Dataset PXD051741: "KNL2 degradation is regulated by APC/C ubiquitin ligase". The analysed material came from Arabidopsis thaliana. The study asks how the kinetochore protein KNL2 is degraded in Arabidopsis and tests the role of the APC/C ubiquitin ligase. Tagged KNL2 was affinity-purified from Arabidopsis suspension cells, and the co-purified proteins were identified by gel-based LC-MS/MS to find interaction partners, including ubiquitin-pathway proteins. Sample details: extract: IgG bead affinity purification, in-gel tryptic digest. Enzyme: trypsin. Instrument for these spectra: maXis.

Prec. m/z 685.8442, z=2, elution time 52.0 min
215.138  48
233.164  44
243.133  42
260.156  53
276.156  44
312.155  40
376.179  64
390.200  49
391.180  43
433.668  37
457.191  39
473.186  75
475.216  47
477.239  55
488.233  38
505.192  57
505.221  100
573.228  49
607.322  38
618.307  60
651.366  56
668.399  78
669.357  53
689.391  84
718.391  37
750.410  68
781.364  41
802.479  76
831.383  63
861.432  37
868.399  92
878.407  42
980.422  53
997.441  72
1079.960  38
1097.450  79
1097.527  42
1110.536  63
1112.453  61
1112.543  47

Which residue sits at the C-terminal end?
Lysine, written K.

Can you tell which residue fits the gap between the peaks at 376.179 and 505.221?
The residue mass of glutamate (E) is 129.043, which matches the gap of 129.042.

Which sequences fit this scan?
FLLESYIEDNK
ID confidence: 99%

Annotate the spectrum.
505.221 -> y4, 868.399 -> y7, 997.441 -> y8, 376.179 -> y3, 1110.536 -> b9, 618.307 -> y5, 980.422 -> y8-NH3, 233.164 -> a2, 391.180 -> y6^2, 781.364 -> y6

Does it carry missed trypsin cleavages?
There are none.